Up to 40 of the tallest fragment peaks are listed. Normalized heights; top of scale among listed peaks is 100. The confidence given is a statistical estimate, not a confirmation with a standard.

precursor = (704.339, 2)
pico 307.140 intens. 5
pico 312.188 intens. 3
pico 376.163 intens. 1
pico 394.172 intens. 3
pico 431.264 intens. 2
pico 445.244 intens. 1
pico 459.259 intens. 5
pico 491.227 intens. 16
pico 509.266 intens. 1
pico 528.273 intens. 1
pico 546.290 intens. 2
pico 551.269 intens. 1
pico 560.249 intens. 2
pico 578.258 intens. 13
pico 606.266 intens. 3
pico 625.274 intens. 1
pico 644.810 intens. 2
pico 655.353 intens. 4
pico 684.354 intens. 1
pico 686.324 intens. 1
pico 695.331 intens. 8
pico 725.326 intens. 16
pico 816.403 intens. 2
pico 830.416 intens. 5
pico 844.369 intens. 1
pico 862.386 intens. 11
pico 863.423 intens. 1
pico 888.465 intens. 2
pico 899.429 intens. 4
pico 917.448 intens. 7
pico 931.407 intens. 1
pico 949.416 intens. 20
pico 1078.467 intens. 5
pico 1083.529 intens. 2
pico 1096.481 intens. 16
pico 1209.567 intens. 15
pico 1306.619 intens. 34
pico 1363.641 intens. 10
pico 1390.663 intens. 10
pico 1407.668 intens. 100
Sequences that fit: {"TPIFSHFSPSC[Carbamidomethyl]K": "99%"}
Chemical formula: C64H94N16O18S; Explained intensity: 89%
Assignments: 307.140 y(2) | 312.188 b(3) | 376.163 y(3)-H2O | 394.172 y(3) | 431.264 a(4) | 445.244 internal PIFS | 459.259 b(4) | 491.227 y(4) | 546.290 b(5) | 551.269 b(10)++ | 560.249 y(5)-H2O | 578.258 y(5) | 644.810 y(11)-H2O++ | 695.331 p-H2O++ | 725.326 y(6) | 830.416 b(7) | 844.369 y(7)-H2O | 862.386 y(7) | 899.429 b(8)-H2O | 917.448 b(8) | 931.407 y(8)-H2O | 949.416 y(8) | 1078.467 y(9)-H2O | 1083.529 b(10)-H2O | 1096.481 y(9) | 1209.567 y(10) | 1306.619 y(11) | 1407.668 p

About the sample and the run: Digestion of the proteins employed trypsin. Mass spectrometer: timsTOF Pro.